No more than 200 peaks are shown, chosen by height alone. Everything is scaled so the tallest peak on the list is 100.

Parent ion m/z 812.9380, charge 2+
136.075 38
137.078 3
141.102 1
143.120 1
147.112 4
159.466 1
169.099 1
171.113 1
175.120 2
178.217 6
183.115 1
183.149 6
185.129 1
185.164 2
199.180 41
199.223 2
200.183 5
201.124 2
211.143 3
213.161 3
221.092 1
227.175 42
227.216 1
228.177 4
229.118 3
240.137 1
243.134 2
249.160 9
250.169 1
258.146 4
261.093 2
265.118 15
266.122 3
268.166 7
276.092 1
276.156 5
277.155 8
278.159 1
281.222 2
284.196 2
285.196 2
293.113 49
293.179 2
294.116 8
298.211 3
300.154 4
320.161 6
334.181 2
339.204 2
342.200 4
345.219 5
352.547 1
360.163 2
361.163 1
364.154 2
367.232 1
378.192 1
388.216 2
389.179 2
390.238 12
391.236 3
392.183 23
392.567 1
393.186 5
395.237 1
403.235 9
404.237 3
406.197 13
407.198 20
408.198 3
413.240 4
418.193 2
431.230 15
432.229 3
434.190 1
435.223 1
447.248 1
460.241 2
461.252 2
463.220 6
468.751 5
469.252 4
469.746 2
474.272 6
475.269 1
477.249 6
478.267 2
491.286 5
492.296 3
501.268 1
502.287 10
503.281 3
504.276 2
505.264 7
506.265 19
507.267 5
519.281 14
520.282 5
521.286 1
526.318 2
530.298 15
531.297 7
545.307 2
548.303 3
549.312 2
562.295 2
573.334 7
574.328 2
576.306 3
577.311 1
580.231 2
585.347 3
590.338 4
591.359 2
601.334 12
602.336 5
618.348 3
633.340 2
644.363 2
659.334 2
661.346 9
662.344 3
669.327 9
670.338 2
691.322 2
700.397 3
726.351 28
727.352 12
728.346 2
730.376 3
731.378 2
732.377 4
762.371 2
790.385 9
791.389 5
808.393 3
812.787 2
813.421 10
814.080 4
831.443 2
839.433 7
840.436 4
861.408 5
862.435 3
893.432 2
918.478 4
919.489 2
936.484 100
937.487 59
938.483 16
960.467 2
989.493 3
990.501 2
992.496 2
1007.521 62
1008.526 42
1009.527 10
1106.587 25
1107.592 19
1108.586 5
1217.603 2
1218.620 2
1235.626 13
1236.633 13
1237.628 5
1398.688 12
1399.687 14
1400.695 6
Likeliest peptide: LLYEVAPIGYVMEK - secure
PTMs: none
Molecular formula: C77H121N15O21S
Calculated monoisotopic mass: 1623.8582 Da
Error: +2.0 ppm
Explained intensity: 78%
Bond coverage: 12 of 13
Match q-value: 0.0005
Neutral mass: 1623.861 Da
Order taken from the database: none
Peak annotations: 936.484 y8, 1007.521 y9, 937.487 y8 M+1, 293.113 int. YE, 1008.526 y9 M+1, 227.175 b2, 199.180 a2, 136.075 imm Y, 726.351 y6, 1106.587 y10, 392.183 int. YEV, 407.198 y3, 506.265 y4, 1107.592 y10 M+1, 938.483 y8 M+2, 530.298 int. PIGYV, 265.118 int. YE-CO, 431.230 int. PIGY, 519.281 b4, 1399.687 y12 M+1, 406.197 int. LYE, 1235.626 y11, 1236.633 y11 M+1, 390.238 b3, 1398.688 y12, 727.352 y6 M+1, 1009.527 y9 M+2, 669.327 y5, 249.160 int. LY-CO, 294.116 int. YE M+1, 277.155 int. LY, 531.297 int. PIGYV M+1, 268.166 int. VAP, 839.433 y7, 505.264 int. LYEV, 183.149 int. PI-CO, 320.161 int. GYV, 463.220 int. YEVA, 1400.695 y12 M+2, 1108.586 y10 M+2, 468.751 y8^2, 491.286 a4, 1237.628 y11 M+2, 507.267 y4 M+1, 200.183 a2 M+1, 276.156 y2, 393.186 int. YEV M+1, 520.282 b4 M+1, 228.177 b2 M+1, 300.154 int. EVA, 258.146 y2-H2O, 469.252 y8^2 M+1, 147.112 y1, 918.478 y8-H2O, 840.436 y7 M+1, 137.078 imm Y M+1, 211.143 int. PI, 408.198 y3 M+1, 229.118 int. EV, 618.348 b5, 266.122 int. YE-CO M+1, 339.204 int. APIG, 1218.620 y11-NH3, 919.489 y8-H2O M+1, 1217.603 y11-H2O, 460.241 y8-NH3^2, 201.124 int. EV-CO, 389.179 y3-H2O, 171.113 int. VA, 501.268 b4-H2O, 221.092 int. GY, 521.286 b4 M+2, 278.159 int. LY M+1

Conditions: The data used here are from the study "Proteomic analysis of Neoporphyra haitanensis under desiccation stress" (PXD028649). Sample source (organism): Pyropia haitanensis. Sample details: material: thalli; treatment: desiccation to 5% relative water content. Protein cleavage by trypsin. Instrument: Orbitrap Fusion Lumos, HCD.